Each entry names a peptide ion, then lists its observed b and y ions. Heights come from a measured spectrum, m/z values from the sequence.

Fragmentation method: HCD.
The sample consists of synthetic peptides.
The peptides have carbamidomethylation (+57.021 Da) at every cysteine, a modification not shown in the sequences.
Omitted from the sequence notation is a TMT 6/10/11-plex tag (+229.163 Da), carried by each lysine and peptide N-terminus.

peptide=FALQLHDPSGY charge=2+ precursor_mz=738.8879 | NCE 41
1054.59=2.00% <b7>
939.56=1.00% <b6>
802.50=26.00% <b5>
689.42=100.00% <b4>
561.36=68.99% <b3>
538.21=1.00% <y5>
527.80=8.00% <b7++>
470.28=2.00% <b6++>
448.28=60.01% <b2>
423.19=10.00% <y4>
377.24=24.00% <b1>
326.13=6.00% <y3>
239.10=5.00% <y2>
182.08=11.00% <y1>

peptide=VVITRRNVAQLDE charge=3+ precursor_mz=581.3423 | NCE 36
797.98=18.19% <b12++>
707.39=9.09% <y12++>
683.93=54.55% <b10++>
619.90=45.45% <b9++>
584.38=9.09% <b8++>
534.85=9.09% <b7++>
477.82=18.19% <b6++>
428.31=18.19% <b2>
376.17=18.19% <y3>
329.24=18.19% <b1>
263.09=100.00% <y2>
148.06=72.75% <y1>

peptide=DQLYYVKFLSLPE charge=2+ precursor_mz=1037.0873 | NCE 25
1062.64=2.00% <y7>
1011.53=2.00% <b6>
963.56=3.00% <b12++>
915.03=100.00% <b11++>
912.47=2.00% <b5>
858.49=24.00% <b10++>
814.98=21.00% <b9++>
758.43=5.00% <b8++>
749.40=3.00% <b4>
684.90=3.00% <b7++>
586.34=3.00% <b3>
473.26=2.00% <b2>
358.20=2.00% <y3>
345.20=4.00% <b1>
245.11=7.00% <y2>

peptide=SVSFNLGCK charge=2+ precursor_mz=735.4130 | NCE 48
820.45=4.00% <y5>
764.41=23.00% <b5>
706.41=7.00% <y4>
650.37=16.00% <b4>
593.33=26.00% <y3>
536.31=13.00% <y2>
503.30=46.00% <b3>
416.27=39.99% <b2>
376.28=29.00% <y1>
317.20=100.00% <b1>

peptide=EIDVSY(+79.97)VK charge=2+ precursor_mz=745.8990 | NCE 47
1019.50=1.00% <y6>
1016.45=2.00% <b6>
904.47=3.00% <y5>
805.41=6.00% <y4>
773.42=15.00% <b5>
718.37=3.00% <y3>
686.39=16.00% <b4>
587.32=100.00% <b3>
475.34=17.00% <y2>
472.30=18.99% <b2>
376.28=48.00% <y1>
359.21=100.00% <b1>

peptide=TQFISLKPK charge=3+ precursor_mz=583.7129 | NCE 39
1143.79=2.00% <y6>
1030.70=8.00% <y5>
943.67=3.00% <y4>
919.55=6.00% <b6>
830.59=5.00% <y3>
806.46=13.00% <b5>
719.43=16.00% <b4>
709.96=17.00% <y8++>
645.93=15.00% <y7++>
638.91=52.00% <b7++>
606.34=21.00% <b3>
572.40=13.00% <y6++>
515.85=18.99% <y5++>
473.33=100.00% <y2>
472.34=14.00% <y4++>
459.28=20.00% <b2>
415.80=12.00% <y3++>
376.28=12.00% <y1>
331.22=18.01% <b1>
237.17=1.00% <y2++>

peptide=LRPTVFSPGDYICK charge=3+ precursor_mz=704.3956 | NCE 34
1462.79=3.00% <b11>
1299.73=11.00% <b10>
1168.59=4.00% <y8>
1081.55=15.00% <y7>
1030.62=15.00% <b7>
984.50=8.00% <y6>
943.59=7.00% <b6>
927.48=4.00% <y5>
868.46=5.00% <b13++>
812.45=28.00% <y4>
796.52=3.00% <b5>
788.44=9.00% <b12++>
731.90=30.00% <b11++>
650.37=100.00% <b10++>
649.39=27.00% <y3>
592.85=5.00% <b9++>
584.80=6.00% <y8++>
541.28=25.00% <y7++>
536.31=77.00% <y2>
515.82=20.00% <b7++>
499.36=4.00% <b2>
472.30=12.00% <b6++>
398.77=4.00% <b5++>
376.28=25.00% <y1>
343.25=12.00% <b1>
325.20=3.00% <y3++>
268.66=5.00% <y2++>

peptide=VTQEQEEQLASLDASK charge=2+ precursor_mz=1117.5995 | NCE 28
1905.96=3.00% <y15>
1858.92=2.00% <b15>
1804.91=2.00% <y14>
1700.85=13.00% <b13>
1676.85=5.00% <y13>
1585.83=3.00% <b12>
1547.81=7.00% <y12>
1419.75=7.00% <y11>
1385.71=14.00% <b10>
1314.67=18.01% <b9>
1290.71=11.00% <y10>
1201.59=18.01% <b8>
1161.67=11.00% <y9>
1073.53=20.00% <b7>
1033.61=17.00% <y8>
953.48=2.00% <y15++>
944.49=20.00% <b6>
920.53=31.01% <y7>
849.49=37.99% <y6>
815.45=15.00% <b5>
762.46=13.00% <y5>
687.39=28.00% <b4>
649.37=29.00% <y4>
558.34=16.00% <b3>
534.34=100.00% <y3>
463.31=25.00% <y2>
430.29=16.00% <b2>
376.28=26.00% <y1>
329.24=43.99% <b1>

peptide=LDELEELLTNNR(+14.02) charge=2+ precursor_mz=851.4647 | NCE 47
1244.65=4.00% <y10>
1115.61=3.00% <y9>
1071.58=10.00% <b7>
1002.52=3.00% <y8>
958.49=56.98% <b6>
873.48=8.00% <y7>
829.45=56.98% <b5>
744.44=9.00% <y6>
700.41=41.99% <b4>
631.35=7.00% <y5>
587.32=81.01% <b3>
518.27=6.00% <y4>
458.28=100.00% <b2>
417.22=9.00% <y3>
343.25=36.01% <b1>
303.18=11.00% <y2>
189.13=66.02% <y1>

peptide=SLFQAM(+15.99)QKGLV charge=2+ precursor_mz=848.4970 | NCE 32
1379.79=5.88% <y10>
1266.71=11.77% <y9>
1119.64=17.65% <y8>
1051.54=5.88% <b7>
991.58=11.77% <y7>
923.49=5.88% <b6>
920.54=11.77% <y6>
789.96=70.61% <b10++>
776.45=64.70% <b5>
773.51=29.42% <y5>
733.42=35.30% <b9++>
705.41=100.00% <b4>
704.90=41.19% <b8++>
645.45=35.30% <y4>
577.35=64.70% <b3>
430.29=82.37% <b2>
317.20=70.61% <b1>
231.17=5.88% <y2>

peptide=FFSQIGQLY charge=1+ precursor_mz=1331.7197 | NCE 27
1150.65=97.02% <b8>
1037.56=98.00% <b7>
955.49=3.00% <y8>
909.50=34.01% <b6>
852.48=100.00% <b5>
808.42=1.00% <y7>
739.40=74.02% <b4>
721.39=9.00% <y6>
611.34=18.01% <b3>
593.33=3.00% <y5>
524.31=21.00% <b2>
377.24=11.00% <b1>

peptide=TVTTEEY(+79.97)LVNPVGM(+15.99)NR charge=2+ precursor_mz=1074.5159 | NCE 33
1718.75=8.00% <y14>
1655.81=18.99% <b12>
1617.70=6.00% <y13>
1459.69=49.00% <b10>
1387.61=10.00% <y11>
1345.65=49.00% <b9>
1258.56=6.00% <y10>
1246.58=38.99% <b8>
1133.50=37.01% <b7>
1015.54=14.00% <y9>
902.45=16.00% <y8>
890.47=37.99% <b6>
803.38=32.01% <y7>
761.42=43.99% <b5>
689.34=68.02% <y6>
632.38=33.01% <b4>
531.33=64.01% <b3>
493.22=31.01% <y4>
436.20=4.00% <y3>
430.29=100.00% <b2>
331.22=93.02% <b1>
289.16=20.00% <y2>
175.12=33.01% <y1>

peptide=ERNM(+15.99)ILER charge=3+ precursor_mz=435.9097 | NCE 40
566.31=3.00% <b7++>
530.33=18.99% <y4>
515.31=2.00% <b2>
501.78=3.00% <b6++>
445.24=7.00% <b5++>
417.25=74.02% <y3>
388.70=9.00% <b4++>
359.21=9.00% <b1>
339.19=1.00% <y5++>
315.18=21.00% <b3++>
304.16=24.00% <y2>
265.67=1.00% <y4++>
258.16=33.01% <b2++>
209.13=3.00% <y3++>
175.12=100.00% <y1>

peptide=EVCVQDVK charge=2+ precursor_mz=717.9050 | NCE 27
1076.60=10.00% <y7>
1059.53=8.00% <b7>
977.53=11.00% <y6>
960.47=40.99% <b6>
845.44=6.00% <b5>
817.50=6.00% <y5>
618.31=11.00% <b3>
590.37=11.00% <y3>
475.34=100.00% <y2>
458.28=23.00% <b2>
376.28=31.01% <y1>
359.21=37.01% <b1>